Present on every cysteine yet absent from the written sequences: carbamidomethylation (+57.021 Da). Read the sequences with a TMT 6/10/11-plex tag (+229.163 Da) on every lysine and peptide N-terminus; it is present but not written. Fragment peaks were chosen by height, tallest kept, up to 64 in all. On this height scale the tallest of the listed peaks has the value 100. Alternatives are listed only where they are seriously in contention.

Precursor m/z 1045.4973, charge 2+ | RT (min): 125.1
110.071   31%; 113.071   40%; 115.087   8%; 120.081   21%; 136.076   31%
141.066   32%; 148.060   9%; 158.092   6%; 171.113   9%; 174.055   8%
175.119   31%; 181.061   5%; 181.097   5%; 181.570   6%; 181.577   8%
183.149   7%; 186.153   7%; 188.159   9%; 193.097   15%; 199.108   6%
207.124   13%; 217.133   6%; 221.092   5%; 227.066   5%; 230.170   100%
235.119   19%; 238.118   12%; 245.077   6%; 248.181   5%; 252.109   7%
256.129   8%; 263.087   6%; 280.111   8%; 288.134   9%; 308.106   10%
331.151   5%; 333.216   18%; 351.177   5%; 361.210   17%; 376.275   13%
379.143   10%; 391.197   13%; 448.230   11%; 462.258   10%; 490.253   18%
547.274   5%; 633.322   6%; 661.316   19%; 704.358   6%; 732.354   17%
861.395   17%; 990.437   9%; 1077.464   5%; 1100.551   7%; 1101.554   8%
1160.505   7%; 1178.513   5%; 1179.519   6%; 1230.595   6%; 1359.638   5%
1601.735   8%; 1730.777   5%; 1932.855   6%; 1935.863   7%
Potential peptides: {"MEGNAEESTLFCFAVR": 0.99}
Calculated monoisotopic mass: 2088.9812 Da
Precursor mass error: -0.5 ppm
Neutral mass: 2088.980 Da
Fragment annotation: 230.170 = whole tag | 175.119 = y_1 | 120.081 = F immonium | 661.316 = b_4 | 490.253 = b_2 | 333.216 = a_1 | 361.210 = b_1 | 861.395 = b_6 | 732.354 = b_5 | 379.143 = internal CFA | 462.258 = a_2 | 990.437 = b_7 | 1101.554 = y_9 M+1 | 1160.505 = b_9-H2O | 1100.551 = y_9 | 633.322 = a_4 | 704.358 = a_5 | 158.092 = y_1-NH3 | 1179.519 = b_9 M+1 | 547.274 = b_3 | 1077.464 = b_8 | 1178.513 = b_9

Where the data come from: Organism of origin: Mus musculus. Recorded for this sample: strain: C57BL/6J background; material: hippocampus; time: postnatal day 20; extract: total proteome (phospho-enrichment flow-through), high-pH reversed-phase fraction; tmt mix: 5 control and 5 Ndr1/2 double knockout hippocampi; fraction: high-pH fraction 4. The digesting enzyme was trypsin. The mass spectrometer used was Orbitrap Eclipse, with HCD as the fragmentation method.